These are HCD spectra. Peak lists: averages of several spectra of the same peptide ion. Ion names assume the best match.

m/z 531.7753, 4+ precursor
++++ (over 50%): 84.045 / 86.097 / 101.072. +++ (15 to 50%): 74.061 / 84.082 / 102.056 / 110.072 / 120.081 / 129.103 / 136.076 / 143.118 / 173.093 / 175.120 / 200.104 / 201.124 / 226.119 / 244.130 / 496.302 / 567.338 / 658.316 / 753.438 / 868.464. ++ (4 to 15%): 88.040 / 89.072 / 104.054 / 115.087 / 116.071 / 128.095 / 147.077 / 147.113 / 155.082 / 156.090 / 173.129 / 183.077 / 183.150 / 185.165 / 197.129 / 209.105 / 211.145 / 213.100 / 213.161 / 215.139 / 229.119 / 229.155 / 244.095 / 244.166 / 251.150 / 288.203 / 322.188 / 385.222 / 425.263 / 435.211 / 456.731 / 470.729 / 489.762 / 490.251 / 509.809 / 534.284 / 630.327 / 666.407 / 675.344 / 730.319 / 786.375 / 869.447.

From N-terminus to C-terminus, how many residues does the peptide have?
It has 20 residues.

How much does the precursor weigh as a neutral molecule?
(m/z − 1.00728) × 4 = 2123.072 Da.

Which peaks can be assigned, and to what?
y1 175.12; y2 288.20; y3 425.26; y4 496.30; y5 567.34; y6 666.41; y7 753.44; y8 868.46; y10^2 534.28; b2 229.12; b3 385.22; b6 658.32; b7 786.38; y9-18^2 489.76; y9-17^2 490.25; b8-18^2 435.21; b9-18^2 470.73; a1 88.04; a2 201.12; a6 630.33; internal-TA-18 155.08; internal-TA 173.09; internal-AQ 200.10; internal-AH 209.11; internal-QD 244.10; internal-HL 251.15; internal-AHL 322.19; immonium T 74.06; immonium E-18 84.05; immonium L/I 86.10; immonium Q 101.07; immonium E 102.06; immonium H 110.07

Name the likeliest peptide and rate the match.
  DLRSGEQTAVAQDSVAAHLR [0.99]

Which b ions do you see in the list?
b2, b3, b6 and b7.

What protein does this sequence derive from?
Histidine--tRNA ligase (hisS, P60906), residues 401 to 420.